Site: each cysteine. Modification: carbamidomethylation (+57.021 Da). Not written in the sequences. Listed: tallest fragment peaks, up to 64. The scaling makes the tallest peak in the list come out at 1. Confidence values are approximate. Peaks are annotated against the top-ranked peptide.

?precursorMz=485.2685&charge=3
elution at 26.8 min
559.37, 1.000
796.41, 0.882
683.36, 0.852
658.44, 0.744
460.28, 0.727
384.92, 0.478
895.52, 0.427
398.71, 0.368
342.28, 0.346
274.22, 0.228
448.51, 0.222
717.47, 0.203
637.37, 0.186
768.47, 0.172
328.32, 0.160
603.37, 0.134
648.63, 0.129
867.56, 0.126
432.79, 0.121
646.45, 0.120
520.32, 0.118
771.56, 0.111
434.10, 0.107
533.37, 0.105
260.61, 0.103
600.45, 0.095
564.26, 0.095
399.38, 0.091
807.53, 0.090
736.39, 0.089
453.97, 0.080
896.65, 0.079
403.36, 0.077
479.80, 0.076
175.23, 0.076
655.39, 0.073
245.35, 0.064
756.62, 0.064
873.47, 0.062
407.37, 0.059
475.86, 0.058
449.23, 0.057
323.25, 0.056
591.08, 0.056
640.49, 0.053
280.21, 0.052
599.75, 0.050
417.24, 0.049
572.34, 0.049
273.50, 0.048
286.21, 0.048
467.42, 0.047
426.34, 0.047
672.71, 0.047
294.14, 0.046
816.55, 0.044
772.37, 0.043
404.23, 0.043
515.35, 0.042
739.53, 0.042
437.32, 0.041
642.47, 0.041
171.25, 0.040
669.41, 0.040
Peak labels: 175.23 (y1 +R), 274.22 (y2 +V), 403.36 (y3 +E), 460.28 (y4 +G), 559.37 (y5 +V), 280.21 (y5^2), 658.44 (y6 +V), 771.56 (y7 +I), 294.14 (b2 +HR), 520.32 (b4 +PE), 683.36 (b5 +Y), 342.28 (b5^2), 796.41 (b6 +I), 398.71 (b6^2), 895.52 (b7 +V), 448.51 (b7^2), 591.08 (b10^2 +VGE), 655.39 (a5), 772.37 (y7 M+1), 896.65 (b7 M+1)
Match: HRPEYIVVGEVR
Estimated probability: 99%
Next best: none close
Modifications: none
Molecular formula: C65H104N20O18
Calculated mass: 1452.7837 Da
Precursor mass error: -0.1 ppm
Bonds covered: 9 of 11
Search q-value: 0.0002

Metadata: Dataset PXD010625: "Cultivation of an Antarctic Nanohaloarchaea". The sample: run type: fraction series; organism: Candidatus Nanohaloarchaeum antarcticus with Halorubrum lacusprofundi (enrichment co-culture); material: cells (whole cell protein extract); extract: SDS-PAGE gel slice, in-gel trypsin digest; fraction: gel slice 52-95 kDa. For digestion, trypsin was used. Measured on Orbitrap Fusion Lumos. Expect fragment mass errors of up to 0.5 m/z.